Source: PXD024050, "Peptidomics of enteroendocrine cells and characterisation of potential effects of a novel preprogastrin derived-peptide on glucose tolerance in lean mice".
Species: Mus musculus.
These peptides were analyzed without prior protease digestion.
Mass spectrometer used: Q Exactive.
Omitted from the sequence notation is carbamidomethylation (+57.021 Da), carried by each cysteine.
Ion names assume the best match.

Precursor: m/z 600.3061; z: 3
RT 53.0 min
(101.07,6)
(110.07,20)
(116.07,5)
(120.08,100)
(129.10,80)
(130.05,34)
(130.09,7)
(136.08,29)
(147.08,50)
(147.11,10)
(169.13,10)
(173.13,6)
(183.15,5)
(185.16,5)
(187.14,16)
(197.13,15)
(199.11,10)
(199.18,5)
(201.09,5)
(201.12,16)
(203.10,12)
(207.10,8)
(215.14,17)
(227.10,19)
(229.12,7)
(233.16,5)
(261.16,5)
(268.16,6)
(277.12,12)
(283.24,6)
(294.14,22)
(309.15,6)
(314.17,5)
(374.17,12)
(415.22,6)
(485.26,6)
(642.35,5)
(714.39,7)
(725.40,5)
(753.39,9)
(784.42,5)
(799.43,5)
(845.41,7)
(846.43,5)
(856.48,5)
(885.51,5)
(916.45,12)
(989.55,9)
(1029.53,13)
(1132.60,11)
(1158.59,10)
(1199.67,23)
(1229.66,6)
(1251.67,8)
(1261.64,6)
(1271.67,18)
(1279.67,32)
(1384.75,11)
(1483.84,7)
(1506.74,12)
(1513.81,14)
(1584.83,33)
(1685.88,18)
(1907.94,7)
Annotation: 147.08 = y1, 294.14 = y2, 856.48 = b8, 1132.60 = b10, 1279.67 = b11, 753.39 = b13(2+), 130.05 = y1-17, 277.12 = y2-17, 1261.64 = b11-18, 1251.67 = a11, 374.17 = EFP internal, 120.08 = immonium F
Candidates:
1. KLTGKDVNFEFPEFQ - fairly confident
Chemical formula: C84H123N19O25 | Monoisotopic mass: 1797.8938 Da | Intensity explained: 34% | Backbone bonds with an ion: 5 of 14 | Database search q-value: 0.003 | Protein: Small ribosomal subunit protein eS7 (Rps7, P62082) | Location: 179-193 | Protein's organism: Mus musculus | Precursor neutral mass: 1797.896 Da | Order not fixed by the main ion series: K1-N8, F9-E10, P12-E13